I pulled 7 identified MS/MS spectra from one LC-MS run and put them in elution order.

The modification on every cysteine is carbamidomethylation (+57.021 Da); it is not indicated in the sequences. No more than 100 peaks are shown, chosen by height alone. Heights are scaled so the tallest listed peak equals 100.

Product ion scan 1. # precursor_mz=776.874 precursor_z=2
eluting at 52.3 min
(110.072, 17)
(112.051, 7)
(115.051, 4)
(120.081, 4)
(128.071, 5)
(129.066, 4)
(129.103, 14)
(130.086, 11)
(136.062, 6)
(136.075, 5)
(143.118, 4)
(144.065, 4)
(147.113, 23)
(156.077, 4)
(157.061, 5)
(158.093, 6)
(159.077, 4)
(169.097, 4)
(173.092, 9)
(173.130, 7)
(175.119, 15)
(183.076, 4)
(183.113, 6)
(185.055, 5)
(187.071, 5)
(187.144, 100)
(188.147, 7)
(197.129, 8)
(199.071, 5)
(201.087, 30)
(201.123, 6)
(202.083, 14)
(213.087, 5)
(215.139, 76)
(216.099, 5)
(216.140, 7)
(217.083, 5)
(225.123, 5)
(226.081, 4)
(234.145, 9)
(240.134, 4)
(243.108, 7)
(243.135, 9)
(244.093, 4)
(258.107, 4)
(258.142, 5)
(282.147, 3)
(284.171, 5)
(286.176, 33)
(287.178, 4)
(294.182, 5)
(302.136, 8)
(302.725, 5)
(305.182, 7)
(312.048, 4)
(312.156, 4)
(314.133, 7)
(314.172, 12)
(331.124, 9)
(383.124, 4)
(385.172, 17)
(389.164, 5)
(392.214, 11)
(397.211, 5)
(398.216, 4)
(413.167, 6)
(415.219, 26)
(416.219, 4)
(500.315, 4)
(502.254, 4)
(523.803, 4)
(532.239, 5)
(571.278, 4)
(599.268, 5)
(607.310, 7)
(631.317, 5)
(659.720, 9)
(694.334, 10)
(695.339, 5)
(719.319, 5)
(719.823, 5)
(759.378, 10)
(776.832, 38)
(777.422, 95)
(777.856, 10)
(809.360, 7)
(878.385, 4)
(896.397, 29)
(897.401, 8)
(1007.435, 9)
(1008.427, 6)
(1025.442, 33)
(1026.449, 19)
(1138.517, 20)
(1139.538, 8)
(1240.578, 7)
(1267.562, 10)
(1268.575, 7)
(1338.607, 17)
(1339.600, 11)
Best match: TLAEIESDSSQSASK
Confidence: 99%
Identified fragments: 187.144 (a2); 215.139 (b2); 286.176 (b3); 1025.442 (y10); 201.087 (internal AE); 896.397 (y9); 415.219 (b4); 147.113 (y1); 1138.517 (y11); 1026.449 (y10 isotope); 1338.607 (y13); 129.103 (y1-H2O); 314.172 (internal LAE); 392.214 (y4); 1339.600 (y13 isotope); 130.086 (y1-NH3); 694.334 (y7); 1267.562 (y12); 173.092 (internal AE-CO); 243.135 (internal EI); 234.145 (y2); 1007.435 (y10-H2O); 197.129 (b2-H2O); 897.401 (y9 isotope); 216.140 (b2 isotope); 1268.575 (y12 isotope); 607.310 (y6); 188.147 (a2 isotope); 809.360 (y8); 305.182 (y3); 216.099 (internal SQ); 695.339 (y7 isotope); 217.083 (internal ES); 225.123 (internal EI-H2O); 397.211 (b4-H2O); 199.071 (internal ES-H2O); 159.077 (internal SA); 878.385 (y9-H2O); 416.219 (b4 isotope); 287.178 (b3 isotope); 183.076 (internal AE-H2O)

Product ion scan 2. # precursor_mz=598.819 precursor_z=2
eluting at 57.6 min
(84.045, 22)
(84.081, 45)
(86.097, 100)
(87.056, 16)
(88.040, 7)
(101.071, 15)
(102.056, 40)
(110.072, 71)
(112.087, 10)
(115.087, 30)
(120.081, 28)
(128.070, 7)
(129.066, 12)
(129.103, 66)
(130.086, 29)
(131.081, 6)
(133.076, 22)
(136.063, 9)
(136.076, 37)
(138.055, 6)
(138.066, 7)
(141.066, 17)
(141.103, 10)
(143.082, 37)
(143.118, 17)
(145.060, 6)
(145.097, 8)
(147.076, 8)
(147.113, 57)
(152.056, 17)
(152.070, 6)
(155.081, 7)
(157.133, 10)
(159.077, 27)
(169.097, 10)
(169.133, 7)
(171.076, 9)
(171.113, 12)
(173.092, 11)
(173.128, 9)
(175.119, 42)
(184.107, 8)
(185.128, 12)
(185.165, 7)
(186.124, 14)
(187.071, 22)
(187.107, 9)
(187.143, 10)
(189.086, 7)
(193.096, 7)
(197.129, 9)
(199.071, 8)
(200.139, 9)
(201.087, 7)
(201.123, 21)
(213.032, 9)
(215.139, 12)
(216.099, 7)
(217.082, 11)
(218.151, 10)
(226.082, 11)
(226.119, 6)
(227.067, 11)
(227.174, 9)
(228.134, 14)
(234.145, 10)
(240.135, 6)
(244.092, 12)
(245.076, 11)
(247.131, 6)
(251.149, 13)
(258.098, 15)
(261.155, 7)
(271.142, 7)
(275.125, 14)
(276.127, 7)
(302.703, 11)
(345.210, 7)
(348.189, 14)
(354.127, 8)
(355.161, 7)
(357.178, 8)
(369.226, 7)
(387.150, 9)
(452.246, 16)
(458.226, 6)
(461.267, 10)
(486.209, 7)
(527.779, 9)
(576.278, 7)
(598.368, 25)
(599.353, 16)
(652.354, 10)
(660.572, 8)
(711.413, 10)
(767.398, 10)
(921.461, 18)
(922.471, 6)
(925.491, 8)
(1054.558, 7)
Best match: AAEDVLHINSK
Confidence: 99%
Identified fragments: 86.097 (L/I immonium); 110.072 (H immonium); 129.103 (y1-H2O); 147.113 (y1); 84.081 (K-NH3 immonium); 102.056 (E immonium); 143.082 (b2); 115.087 (a2); 130.086 (y1-NH3); 84.045 (E-H2O immonium); 87.056 (N immonium); 348.189 (y3); 461.267 (y4); 234.145 (y2); 711.413 (y6); 387.150 (b4); 527.779 (y9 2+); 88.040 (D immonium); 486.209 (b5); 1054.558 (y9); 458.226 (a5)

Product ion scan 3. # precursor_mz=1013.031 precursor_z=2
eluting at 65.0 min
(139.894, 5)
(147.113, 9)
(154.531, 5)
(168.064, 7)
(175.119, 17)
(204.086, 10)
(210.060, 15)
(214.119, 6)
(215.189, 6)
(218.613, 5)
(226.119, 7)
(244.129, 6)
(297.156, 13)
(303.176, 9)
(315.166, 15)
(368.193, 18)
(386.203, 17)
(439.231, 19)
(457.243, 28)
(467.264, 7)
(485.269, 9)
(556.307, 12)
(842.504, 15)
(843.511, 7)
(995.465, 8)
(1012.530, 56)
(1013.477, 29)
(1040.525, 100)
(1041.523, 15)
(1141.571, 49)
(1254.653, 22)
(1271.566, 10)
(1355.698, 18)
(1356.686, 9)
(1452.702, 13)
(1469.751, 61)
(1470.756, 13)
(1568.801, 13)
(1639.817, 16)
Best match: AAATAAVNTLTPQQQQQQR
Confidence: 99%
Identified fragments: 1040.525 (y8); 1469.751 (y12); 1141.571 (y9); 457.243 (b6); 1254.653 (y10); 439.231 (b6-H2O); 1355.698 (y11); 368.193 (b5-H2O); 386.203 (b5); 175.119 (y1); 1041.523 (y8 isotope); 315.166 (b4); 1470.756 (y12 isotope); 1452.702 (y12-NH3); 297.156 (b4-H2O); 1568.801 (y13); 556.307 (b7); 303.176 (y2); 226.119 (internal PQ); 214.119 (b3); 244.129 (internal AAT)

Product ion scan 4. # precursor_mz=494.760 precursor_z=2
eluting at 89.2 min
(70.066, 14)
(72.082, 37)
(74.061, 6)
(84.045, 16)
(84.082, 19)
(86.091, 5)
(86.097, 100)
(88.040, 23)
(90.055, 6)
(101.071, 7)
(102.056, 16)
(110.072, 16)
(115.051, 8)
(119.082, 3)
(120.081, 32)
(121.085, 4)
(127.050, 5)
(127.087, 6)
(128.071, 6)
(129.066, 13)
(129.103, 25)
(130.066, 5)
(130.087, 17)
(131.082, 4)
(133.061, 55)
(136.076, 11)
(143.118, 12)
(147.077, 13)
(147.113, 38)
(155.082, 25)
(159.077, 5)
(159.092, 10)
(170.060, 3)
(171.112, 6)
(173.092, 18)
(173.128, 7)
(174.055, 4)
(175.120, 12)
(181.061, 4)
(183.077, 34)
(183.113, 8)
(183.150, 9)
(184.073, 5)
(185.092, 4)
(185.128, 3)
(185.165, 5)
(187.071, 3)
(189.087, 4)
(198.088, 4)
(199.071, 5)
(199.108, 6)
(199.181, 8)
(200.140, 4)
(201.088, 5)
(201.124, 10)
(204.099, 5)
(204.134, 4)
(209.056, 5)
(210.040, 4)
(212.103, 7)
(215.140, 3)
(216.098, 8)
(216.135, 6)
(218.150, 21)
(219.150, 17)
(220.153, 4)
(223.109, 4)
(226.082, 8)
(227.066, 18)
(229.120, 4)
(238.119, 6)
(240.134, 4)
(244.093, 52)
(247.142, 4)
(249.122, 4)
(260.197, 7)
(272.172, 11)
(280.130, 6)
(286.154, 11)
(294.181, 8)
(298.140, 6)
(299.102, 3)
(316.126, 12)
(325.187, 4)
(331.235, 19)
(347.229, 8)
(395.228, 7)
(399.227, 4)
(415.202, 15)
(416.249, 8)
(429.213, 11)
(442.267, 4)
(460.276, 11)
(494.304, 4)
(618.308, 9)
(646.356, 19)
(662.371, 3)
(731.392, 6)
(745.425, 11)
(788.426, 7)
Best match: DQVWELAK
Confidence: 99%
Identified fragments: 86.097 (L/I immonium); 244.093 (b2); 147.113 (y1); 72.082 (V immonium); 129.103 (y1-H2O); 88.040 (a1); 218.150 (y2); 331.235 (y3); 646.356 (y5); 84.082 (K-NH3 immonium); 227.066 (b2-NH3); 130.087 (y1-NH3); 102.056 (E immonium); 84.045 (E-H2O immonium); 745.425 (y6); 429.213 (internal WEL); 460.276 (y4); 159.092 (W immonium); 201.124 (y2-NH3); 216.098 (a2); 226.082 (b2-H2O); 101.071 (Q immonium); 442.267 (y4-H2O); 200.140 (y2-H2O)

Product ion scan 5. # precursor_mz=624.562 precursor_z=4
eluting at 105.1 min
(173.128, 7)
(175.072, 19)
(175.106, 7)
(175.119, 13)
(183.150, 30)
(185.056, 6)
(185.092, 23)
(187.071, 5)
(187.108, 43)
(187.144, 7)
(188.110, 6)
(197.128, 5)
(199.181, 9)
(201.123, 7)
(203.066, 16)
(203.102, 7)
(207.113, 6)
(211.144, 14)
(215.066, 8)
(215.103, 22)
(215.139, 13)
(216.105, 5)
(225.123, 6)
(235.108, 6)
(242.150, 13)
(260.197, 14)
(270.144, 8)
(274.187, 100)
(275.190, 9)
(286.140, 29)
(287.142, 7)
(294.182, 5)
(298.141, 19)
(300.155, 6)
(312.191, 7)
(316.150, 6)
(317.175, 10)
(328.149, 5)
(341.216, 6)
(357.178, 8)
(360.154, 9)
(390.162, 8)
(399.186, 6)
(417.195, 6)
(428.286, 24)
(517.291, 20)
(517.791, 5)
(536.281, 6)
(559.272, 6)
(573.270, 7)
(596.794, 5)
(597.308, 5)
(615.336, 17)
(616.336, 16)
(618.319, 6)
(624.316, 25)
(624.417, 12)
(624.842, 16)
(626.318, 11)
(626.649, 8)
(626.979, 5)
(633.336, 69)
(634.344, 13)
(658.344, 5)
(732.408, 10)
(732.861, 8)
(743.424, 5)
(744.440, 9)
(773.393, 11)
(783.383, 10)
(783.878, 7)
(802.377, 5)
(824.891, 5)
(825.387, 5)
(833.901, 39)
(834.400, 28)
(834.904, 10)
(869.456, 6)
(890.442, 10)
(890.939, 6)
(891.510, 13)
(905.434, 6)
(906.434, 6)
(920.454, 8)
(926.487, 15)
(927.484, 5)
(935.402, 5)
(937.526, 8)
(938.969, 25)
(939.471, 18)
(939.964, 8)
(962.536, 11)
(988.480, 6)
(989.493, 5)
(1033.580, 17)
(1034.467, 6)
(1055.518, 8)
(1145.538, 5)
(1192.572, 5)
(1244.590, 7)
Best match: DSLTTTPITTNASHEGHVPFDVR
Confidence: 99%
Identified fragments: 274.187 (y2); 633.336 (y5); 187.108 (internal DV-CO); 833.901 (y15 2+); 183.150 (internal PI-CO); 834.400 (y15 2+ isotope); 938.969 (y17 2+); 185.092 (internal TT-H2O); 215.103 (internal DV); 175.072 (a2); 298.141 (b3-H2O); 939.471 (y17 2+ isotope); 615.336 (y5-H2O); 203.066 (b2); 926.487 (y8); 211.144 (internal PI); 634.344 (y5 isotope); 175.119 (y1); 215.139 (internal LT); 626.318 (y17 3+); 890.442 (y16 2+); 783.383 (y14 2+); 732.408 (y6); 317.175 (y5 2+); 834.904 (y15 2+ 2nd isotope); 360.154 (internal PFD); 275.190 (y2 isotope); 1055.518 (y9); 732.861 (y13 2+); 626.649 (y17 3+ isotope); 203.102 (internal TT); 175.106 (internal TT-CO); 201.123 (internal SL); 312.191 (internal TPI); 783.878 (y14 2+ isotope); 187.144 (internal LT-CO); 173.128 (internal SL-CO); 399.186 (b4-H2O); 890.939 (y16 2+ isotope); 316.150 (b3); 185.056 (b2-H2O); 417.195 (b4); 536.281 (y4); 869.456 (y7); 300.155 (internal TTP); 188.110 (internal DV-CO isotope); 596.794 (y10 2+); 824.891 (y15-H2O 2+); 825.387 (y15-H2O 2+ isotope); 197.128 (internal VP); 216.105 (internal DV isotope); 927.484 (y8 isotope); 294.182 (internal TPI-H2O); 1192.572 (y10); 626.979 (y17 3+ 2nd isotope); 187.071 (internal EG)

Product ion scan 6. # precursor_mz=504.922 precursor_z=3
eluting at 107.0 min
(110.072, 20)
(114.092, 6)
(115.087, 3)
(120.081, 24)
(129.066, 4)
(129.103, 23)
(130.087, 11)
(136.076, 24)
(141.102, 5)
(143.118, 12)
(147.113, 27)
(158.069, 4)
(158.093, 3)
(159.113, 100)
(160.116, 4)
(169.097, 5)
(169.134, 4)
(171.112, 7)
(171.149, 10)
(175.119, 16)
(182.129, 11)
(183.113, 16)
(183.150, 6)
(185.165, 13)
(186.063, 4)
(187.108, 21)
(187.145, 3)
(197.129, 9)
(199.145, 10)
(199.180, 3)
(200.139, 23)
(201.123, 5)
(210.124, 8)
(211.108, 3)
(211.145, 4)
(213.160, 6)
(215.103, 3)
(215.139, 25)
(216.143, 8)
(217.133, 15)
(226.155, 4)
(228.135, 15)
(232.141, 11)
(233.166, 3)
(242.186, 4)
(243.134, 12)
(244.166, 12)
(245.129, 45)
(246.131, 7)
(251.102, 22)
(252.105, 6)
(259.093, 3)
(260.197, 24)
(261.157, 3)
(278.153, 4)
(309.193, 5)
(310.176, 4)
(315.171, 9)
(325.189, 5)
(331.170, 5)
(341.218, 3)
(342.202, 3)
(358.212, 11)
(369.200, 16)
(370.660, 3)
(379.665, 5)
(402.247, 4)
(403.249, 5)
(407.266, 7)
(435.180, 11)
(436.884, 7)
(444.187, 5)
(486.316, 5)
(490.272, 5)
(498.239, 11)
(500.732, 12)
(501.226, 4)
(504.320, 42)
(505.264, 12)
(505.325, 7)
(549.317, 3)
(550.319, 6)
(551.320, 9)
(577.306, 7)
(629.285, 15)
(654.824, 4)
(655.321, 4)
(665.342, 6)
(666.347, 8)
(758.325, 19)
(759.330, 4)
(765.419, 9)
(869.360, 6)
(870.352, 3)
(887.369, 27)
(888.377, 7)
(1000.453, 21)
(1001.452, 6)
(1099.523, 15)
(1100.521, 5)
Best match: SVQVVLEEMEHGR
Confidence: 99%
Identified fragments: 159.113 (a2); 887.369 (y7); 187.108 (b2); 1000.453 (y8); 110.072 (H immonium); 758.325 (y6); 369.200 (y3); 175.119 (y1); 1099.523 (y9); 629.285 (y5); 500.732 (y8 2+); 435.180 (y7-H2O 2+); 232.141 (y2); 498.239 (y4); 888.377 (y7 isotope); 1001.452 (y8 isotope); 869.360 (y7-H2O); 444.187 (y7 2+); 379.665 (y6 2+); 169.097 (b2-H2O); 1100.521 (y9 isotope); 654.824 (y11-H2O 2+); 160.116 (a2 isotope); 655.321 (y11-H2O 2+ isotope); 759.330 (y6 isotope); 158.093 (y1-NH3); 342.202 (internal VLE); 370.660 (y6-H2O 2+)

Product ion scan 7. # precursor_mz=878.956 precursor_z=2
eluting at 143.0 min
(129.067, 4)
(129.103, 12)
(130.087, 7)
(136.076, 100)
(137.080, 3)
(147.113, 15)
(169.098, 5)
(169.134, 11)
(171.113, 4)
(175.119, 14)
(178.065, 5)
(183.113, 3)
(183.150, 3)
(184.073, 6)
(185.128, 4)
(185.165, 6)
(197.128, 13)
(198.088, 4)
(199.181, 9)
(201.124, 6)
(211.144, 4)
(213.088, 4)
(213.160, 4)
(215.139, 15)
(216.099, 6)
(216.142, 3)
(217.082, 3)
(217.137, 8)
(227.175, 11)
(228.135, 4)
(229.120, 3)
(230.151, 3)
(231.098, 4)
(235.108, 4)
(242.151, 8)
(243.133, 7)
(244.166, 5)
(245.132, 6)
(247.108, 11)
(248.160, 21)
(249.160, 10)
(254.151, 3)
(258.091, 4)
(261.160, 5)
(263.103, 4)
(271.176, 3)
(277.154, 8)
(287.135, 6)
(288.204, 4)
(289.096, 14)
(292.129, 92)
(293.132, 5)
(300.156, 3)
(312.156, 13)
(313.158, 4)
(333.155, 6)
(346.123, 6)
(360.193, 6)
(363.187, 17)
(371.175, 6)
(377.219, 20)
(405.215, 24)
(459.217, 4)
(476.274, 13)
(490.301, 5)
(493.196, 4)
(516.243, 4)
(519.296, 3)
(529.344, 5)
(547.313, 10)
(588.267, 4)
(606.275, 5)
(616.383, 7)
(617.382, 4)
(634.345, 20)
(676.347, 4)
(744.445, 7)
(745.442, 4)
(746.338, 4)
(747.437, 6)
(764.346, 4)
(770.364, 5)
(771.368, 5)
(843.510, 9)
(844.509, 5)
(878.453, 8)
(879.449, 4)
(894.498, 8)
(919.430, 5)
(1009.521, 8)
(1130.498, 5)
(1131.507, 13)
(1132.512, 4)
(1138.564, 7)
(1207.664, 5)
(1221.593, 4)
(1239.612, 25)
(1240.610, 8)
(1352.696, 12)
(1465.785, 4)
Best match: GAYLITEDFLSAIDTK
Confidence: 99%
Identified fragments: 136.076 (Y immonium); 292.129 (b3); 1239.612 (y11); 405.215 (b4); 248.160 (y2); 377.219 (a4); 634.345 (y6); 363.187 (y3); 147.113 (y1); 215.139 (internal IT); 476.274 (y4); 197.128 (internal IT-H2O); 1352.696 (y12); 129.103 (y1-H2O); 227.175 (internal LI); 547.313 (y5); 249.160 (internal YL-CO); 199.181 (internal LI-CO); 1009.521 (y9); 277.154 (internal YL); 1240.610 (y11 isotope); 894.498 (y8); 1138.564 (y10); 130.087 (y1-NH3); 346.123 (internal TED); 201.124 (internal LS); 747.437 (y7); 261.160 (internal FL); 293.132 (b3 isotope); 493.196 (internal TEDF); 213.088 (internal TE-H2O); 235.108 (internal AY); 129.067 (b2); 231.098 (internal TE); 1465.785 (y13); 263.103 (internal DF); 185.128 (internal AI); 1221.593 (y11-H2O); 183.113 (internal LS-H2O); 216.142 (internal IT isotope); 217.082 (internal DT); 230.151 (y2-H2O); 300.156 (internal AID); 229.120 (internal ID); 137.080 (Y immonium isotope)

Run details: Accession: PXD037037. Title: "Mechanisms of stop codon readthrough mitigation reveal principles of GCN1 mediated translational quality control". The study covers Caenorhabditis elegans and Homo sapiens. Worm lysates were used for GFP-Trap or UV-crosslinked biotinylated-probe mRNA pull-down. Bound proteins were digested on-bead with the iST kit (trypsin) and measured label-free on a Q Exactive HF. Protease for the digest: trypsin. The peptide ions were fragmented by HCD; the mass spectrometer was Q Exactive HF.